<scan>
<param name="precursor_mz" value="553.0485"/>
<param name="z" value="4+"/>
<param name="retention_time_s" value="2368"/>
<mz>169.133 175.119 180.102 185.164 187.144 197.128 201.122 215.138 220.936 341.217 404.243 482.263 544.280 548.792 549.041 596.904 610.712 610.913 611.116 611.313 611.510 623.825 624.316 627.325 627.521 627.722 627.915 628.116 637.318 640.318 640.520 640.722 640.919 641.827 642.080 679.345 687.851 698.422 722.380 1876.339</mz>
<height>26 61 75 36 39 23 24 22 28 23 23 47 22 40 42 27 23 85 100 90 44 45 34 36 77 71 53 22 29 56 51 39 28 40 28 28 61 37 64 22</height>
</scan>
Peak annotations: 175.119: y_1 +R; 623.825: y_10++; 687.851: y_11++ +Q; 698.422: b_6; 482.263: b_8++ +HQ; 679.345: y_11-NH3++; 548.792: precursor-NH3++++; 549.041: precursor-NH3++++ 13C
First choice: ILRDSLHQTESVLEEQRR
ID confidence: 0.60
Observed mass: 2208.165 Da

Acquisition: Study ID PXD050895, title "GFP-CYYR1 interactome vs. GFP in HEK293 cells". Species sampled: Homo sapiens. Conditions of this sample: strain: HEK293; material: cell lysate; extract: GFP-Trap affinity pull-down. Enzyme: trypsin. MS instrument: Q Exactive HF-X | fragmentation: HCD.